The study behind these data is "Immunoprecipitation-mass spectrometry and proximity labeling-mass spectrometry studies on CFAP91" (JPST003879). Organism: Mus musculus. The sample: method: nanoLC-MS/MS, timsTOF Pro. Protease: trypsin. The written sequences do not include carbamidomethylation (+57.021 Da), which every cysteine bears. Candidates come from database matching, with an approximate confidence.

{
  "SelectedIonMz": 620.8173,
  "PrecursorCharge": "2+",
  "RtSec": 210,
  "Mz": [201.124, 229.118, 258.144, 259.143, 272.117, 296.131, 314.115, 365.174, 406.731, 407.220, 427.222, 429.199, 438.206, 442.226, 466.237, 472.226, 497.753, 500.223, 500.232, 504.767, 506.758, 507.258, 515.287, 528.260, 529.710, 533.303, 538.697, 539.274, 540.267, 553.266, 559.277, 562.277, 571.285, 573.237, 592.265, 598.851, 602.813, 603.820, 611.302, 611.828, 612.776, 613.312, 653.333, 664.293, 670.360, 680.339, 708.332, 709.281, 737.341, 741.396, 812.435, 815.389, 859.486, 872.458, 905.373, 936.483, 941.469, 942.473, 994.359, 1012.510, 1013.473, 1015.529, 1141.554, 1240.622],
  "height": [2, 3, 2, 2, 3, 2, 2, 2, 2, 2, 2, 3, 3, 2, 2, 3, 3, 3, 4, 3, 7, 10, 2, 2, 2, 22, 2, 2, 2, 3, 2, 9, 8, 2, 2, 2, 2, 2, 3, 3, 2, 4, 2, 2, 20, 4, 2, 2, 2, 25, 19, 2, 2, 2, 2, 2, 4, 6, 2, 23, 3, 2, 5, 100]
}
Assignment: VEAEAAHGTVTR
Estimated confidence: 99%
Modifications: none
Chemical formula: C51H85N17O19
Mass error: -0.6 ppm
Intensity explained: 71%
Bonds covered: 7 of 11
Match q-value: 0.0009
Protein: Isocitrate dehydrogenase [NADP] cytoplasmic (Idh1, O88844)
Species: Mus musculus
Neutral mass: 1239.620 Da
Peptide ends: one end was not made by the enzyme
Assignments: 201.124 = a2, 229.118 = b2, 258.144 = internal GTV, 259.143 = y2-NH3, 429.199 = b4, 497.753 = y10-H2O++, 500.232 = b5, 506.758 = y10++, 515.287 = y5-H2O, 533.303 = y5, 553.266 = b6-H2O, 562.277 = y11-H2O++, 571.285 = y11++, 653.333 = y6-NH3, 670.360 = y6, 708.332 = b7, 741.396 = y7, 812.435 = y8, 941.469 = y9, 1012.510 = y10, 1141.554 = y11, 1240.622 = precursor